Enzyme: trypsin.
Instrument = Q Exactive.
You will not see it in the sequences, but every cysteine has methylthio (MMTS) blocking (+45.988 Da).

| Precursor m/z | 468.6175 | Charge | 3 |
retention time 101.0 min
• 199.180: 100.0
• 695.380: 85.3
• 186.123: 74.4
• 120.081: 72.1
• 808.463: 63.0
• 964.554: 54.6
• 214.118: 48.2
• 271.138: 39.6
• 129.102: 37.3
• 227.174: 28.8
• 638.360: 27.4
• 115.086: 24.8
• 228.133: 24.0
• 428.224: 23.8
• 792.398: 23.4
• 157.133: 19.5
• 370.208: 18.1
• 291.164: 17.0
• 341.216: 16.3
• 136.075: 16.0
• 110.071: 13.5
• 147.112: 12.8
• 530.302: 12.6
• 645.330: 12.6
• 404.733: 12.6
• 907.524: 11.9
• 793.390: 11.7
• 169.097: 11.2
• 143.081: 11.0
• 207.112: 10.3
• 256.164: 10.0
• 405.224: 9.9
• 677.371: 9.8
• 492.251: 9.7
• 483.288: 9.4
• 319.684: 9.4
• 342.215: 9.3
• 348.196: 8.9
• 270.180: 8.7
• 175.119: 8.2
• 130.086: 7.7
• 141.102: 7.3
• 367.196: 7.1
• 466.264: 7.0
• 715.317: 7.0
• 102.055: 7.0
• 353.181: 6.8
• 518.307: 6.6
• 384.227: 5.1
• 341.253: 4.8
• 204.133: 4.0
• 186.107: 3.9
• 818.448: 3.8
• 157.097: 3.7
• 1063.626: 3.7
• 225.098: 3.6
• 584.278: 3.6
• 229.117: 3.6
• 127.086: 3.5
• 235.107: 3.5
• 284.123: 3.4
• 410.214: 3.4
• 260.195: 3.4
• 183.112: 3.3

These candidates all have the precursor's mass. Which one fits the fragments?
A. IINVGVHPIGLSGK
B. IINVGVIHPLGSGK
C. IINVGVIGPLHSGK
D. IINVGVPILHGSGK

C. Looking at matched b and y ions, we get 10 for A, 12 for B, 15 for C and 10 for D.

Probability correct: 99%
Annotated peaks:
110.07	imm(H)
129.10	y1-H2O
130.09	y1-NH3
147.11	y1
157.10	VG internal
186.12	y2-H2O
199.18	a2
204.13	y2
214.12	NV internal
225.10	HS internal
227.17	b2
228.13	IN internal
256.16	VGV internal
270.18	GVI internal
271.14	NVG internal
291.16	y3
319.68	y6++
341.22	b3
348.20	y7++
370.21	NVGV internal
404.73	y8++
405.22	GPLH internal
410.21	y4-H2O
428.22	y4
492.25	PLHSG internal
638.36	y6
677.37	y7-H2O
695.38	y7
808.46	y8
907.52	y9
964.55	y10
1063.63	y11